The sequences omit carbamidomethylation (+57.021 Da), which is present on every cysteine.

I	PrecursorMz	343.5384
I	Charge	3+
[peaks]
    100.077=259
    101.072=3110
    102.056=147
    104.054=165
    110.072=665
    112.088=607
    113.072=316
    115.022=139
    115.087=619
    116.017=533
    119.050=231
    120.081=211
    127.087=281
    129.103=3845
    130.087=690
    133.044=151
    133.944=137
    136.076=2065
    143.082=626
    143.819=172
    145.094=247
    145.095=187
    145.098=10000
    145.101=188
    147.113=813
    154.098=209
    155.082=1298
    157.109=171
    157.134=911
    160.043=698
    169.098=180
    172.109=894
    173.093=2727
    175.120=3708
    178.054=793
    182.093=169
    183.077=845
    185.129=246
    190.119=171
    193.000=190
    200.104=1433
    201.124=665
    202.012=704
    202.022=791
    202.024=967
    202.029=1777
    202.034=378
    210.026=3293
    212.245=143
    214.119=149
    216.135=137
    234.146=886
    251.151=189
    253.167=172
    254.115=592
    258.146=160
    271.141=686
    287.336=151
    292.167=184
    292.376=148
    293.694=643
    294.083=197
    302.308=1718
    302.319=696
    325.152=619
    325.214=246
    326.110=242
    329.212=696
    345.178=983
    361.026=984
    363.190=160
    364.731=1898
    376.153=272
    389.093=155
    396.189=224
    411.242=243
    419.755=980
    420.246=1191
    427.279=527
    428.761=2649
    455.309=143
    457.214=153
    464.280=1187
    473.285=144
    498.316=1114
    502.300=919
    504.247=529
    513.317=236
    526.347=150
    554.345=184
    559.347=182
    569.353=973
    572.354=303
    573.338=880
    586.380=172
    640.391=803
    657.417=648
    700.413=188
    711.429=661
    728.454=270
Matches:
* TAQAAAALRR (0.99)
Calculated monoisotopic mass: 1027.5887 Da | Mass error: +4.6 ppm | Intensity explained: 46% | Organism: Bos taurus | Stretches of unproven order: A6-R9
Identified fragments:
101.072	imm. Q
112.088	imm. R-NH3
145.098	a2
155.082	b2-H2O
157.109	y1-H2O
173.093	b2
175.120	y1
214.119	int AAA
271.141	int AQA
293.694	y5 2+
329.212	y6 2+
364.731	y7 2+
420.246	y8-NH3 2+
427.279	y3-NH3
428.761	y8 2+
464.280	y9 2+
498.316	y4-NH3
569.353	y5-NH3
586.380	y5
640.391	y6-NH3
657.417	y6
711.429	y7-NH3
728.454	y7

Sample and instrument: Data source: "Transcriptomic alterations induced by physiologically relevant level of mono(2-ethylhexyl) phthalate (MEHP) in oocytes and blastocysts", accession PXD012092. The sample was obtained from Bos taurus. Digested with trypsin. Data were collected on Q Exactive.